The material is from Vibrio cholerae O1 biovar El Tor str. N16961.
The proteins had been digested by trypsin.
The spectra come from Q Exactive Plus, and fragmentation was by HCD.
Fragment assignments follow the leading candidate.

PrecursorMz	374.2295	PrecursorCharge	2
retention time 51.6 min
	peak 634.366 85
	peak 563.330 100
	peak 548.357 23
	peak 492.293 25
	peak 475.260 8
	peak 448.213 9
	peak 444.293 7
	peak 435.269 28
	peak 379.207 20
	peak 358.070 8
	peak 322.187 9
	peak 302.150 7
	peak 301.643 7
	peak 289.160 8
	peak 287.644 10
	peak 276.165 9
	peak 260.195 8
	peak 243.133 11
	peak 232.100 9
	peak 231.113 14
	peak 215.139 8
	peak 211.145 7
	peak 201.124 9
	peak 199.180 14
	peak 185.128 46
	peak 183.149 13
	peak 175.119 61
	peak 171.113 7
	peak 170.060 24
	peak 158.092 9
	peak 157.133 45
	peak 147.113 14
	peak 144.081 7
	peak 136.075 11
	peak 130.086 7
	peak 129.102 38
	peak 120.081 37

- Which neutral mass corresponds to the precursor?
  (m/z − 1.00728) × 2 = 746.444 Da.

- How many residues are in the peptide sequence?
  Length: 7 residues.

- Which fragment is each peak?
  175.119 y1 | 322.187 y2 | 379.207 y3 | 492.293 y4 | 563.330 y5 | 634.366 y6 | 185.128 b2 | 158.092 y1-NH3 | 157.133 a2 | 171.113 internal LG | 120.081 immonium F

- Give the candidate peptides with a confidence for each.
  {"IAALGFR": 0.99}